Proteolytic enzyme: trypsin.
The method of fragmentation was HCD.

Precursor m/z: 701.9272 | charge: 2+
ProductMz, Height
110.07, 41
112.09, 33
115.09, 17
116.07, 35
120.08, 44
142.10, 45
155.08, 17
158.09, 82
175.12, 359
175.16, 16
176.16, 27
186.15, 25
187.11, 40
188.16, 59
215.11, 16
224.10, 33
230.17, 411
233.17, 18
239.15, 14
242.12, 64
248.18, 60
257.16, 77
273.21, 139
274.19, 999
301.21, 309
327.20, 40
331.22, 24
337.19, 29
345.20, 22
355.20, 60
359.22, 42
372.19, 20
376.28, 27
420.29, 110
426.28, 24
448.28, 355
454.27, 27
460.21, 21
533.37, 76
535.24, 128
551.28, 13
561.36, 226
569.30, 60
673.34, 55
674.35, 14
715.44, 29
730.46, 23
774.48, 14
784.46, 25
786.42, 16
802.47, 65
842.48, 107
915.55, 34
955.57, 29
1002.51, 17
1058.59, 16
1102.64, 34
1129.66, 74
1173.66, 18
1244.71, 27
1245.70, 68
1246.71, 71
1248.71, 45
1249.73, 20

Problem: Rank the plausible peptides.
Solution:
1. [+229.1629]-AFLPGSLVDVR | firm

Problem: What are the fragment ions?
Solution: 175.12 y1, 274.19 y2, 842.48 y8, 955.57 y9, 1102.64 y10, 301.21 b1, 448.28 b2, 561.36 b3, 715.44 b5, 802.47 b6, 915.55 b7, 1129.66 b9, 158.09 y1-NH3, 257.16 y2-NH3, 372.19 y3-NH3, 784.46 b6-H2O, 273.21 a1, 420.29 a2, 533.37 a3, 155.08 PG internal, 187.11 VD-CO internal, 215.11 VD internal, 224.10 PGS-H2O internal, 242.12 PGS internal, 355.20 LPGS internal, 454.27 PGSLV internal, 569.30 PGSLVD internal, 112.09 imm. R-NH3, 120.08 imm. F, 230.17 tag ion

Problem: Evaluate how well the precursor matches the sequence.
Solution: Since the calculated m/z is 701.9164, the error works out to +15.4 ppm.

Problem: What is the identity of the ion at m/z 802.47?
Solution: The peak at m/z 802.47 is assigned to b6, which represents the first 6 residues (AFLPGS), charge 1+.